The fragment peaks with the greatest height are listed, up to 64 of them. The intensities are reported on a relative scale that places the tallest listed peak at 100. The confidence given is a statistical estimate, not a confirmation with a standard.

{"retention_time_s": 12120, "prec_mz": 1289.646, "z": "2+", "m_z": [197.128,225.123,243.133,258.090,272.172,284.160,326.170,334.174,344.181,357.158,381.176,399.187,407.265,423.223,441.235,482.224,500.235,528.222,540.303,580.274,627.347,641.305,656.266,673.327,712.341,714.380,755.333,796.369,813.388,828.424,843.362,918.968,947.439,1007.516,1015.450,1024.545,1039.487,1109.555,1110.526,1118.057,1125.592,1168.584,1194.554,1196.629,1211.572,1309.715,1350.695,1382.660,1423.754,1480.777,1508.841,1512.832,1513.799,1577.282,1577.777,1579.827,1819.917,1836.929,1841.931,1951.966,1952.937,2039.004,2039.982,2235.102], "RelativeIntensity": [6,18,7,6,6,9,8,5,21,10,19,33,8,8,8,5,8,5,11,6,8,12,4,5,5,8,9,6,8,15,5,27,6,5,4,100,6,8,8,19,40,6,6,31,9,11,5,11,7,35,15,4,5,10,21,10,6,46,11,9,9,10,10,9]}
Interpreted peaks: 1024.55 y9, 1836.93 y17, 1125.59 y10, 1480.78 y14, 399.19 internal-PVSD, 1196.63 y11, 918.97 y17^2, 344.18 b3, 1118.06 y21^2, 225.12 b2-H2O, 828.42 y7, 641.31 internal-PC(cam)VGNL, 540.30 b5, 1309.72 y12, 1382.66 b13, 357.16 internal-PC(cam)V, 2039.00 y19, 284.16 internal-PVS, 2235.10 y21, 407.27 y3, 714.38 y6, 326.17 b3-H2O, 441.24 b4, 423.22 b4-H2O, 1109.56 y21-NH3^2, 243.13 b2, 1423.75 y13, 1168.58 y22^2, 197.13 internal-PV, 258.09 internal-PC(cam), 1819.92 y17-NH3, 1007.52 y9-NH3, 528.22 internal-PC(cam)VGN, 656.27 internal-PVSDPC(cam)
Possible identities:
1) (ac)-TVTPVSDPC(cam)VGNLATPVNSGYFIK - 99%
Calculated monoisotopic mass: 2577.2785 Da; Neutral mass: 2577.277 Da

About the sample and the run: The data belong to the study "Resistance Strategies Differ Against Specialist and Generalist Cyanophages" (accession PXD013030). Conditions of this sample: organism: Synechococcus; treatment: uninfected. The protease here was trypsin. Instrument: Q Exactive (fragmentation by HCD).